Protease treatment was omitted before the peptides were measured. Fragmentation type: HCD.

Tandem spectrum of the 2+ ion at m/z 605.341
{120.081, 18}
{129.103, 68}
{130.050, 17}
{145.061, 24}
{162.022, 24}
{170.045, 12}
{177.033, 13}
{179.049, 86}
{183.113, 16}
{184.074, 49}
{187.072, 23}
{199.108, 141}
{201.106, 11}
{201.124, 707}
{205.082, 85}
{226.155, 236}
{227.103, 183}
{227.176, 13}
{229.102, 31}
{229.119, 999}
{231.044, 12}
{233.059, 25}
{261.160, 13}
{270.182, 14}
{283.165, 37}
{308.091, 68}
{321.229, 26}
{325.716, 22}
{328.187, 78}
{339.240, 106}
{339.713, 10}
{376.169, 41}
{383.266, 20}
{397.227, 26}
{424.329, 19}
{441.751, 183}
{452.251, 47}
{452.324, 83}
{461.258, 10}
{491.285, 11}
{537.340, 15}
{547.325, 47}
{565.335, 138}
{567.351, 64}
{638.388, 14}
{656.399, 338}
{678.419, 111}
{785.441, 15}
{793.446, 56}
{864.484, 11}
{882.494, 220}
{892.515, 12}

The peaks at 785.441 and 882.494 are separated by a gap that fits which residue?
A gap of 97.053 fits proline (P), residue mass 97.053.

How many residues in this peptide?
Peptide length = 11 residues.

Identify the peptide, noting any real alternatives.
DLVPEPKIIDA
Confidence: 0.99

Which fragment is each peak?
m/z 205.082: y2
m/z 656.399: y6
m/z 785.441: y7
m/z 882.494: y8
m/z 441.751: y8^2
m/z 491.285: y9^2
m/z 229.119: b2
m/z 328.187: b3
m/z 892.515: b8
m/z 187.072: y2-H2O
m/z 638.388: y6-H2O
m/z 864.484: y8-H2O
m/z 201.124: a2
m/z 199.108: internal PE-CO
m/z 226.155: internal PK
m/z 227.103: internal PE
m/z 227.176: internal II
m/z 339.240: internal PKI
m/z 452.251: internal PEPK
m/z 452.324: internal PKII
m/z 565.335: internal PEPKI
m/z 567.351: internal PKIID
m/z 678.419: internal PEPKII

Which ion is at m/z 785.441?
Assignment for m/z 785.441: y7, i.e. the last 7 residues (EPKIIDA), charge 1+.

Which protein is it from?
Cytochrome c oxidase subunit 5A, mitochondrial (Cox5a, P12787), residues 77 to 87.

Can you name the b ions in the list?
b2, b3 and b8.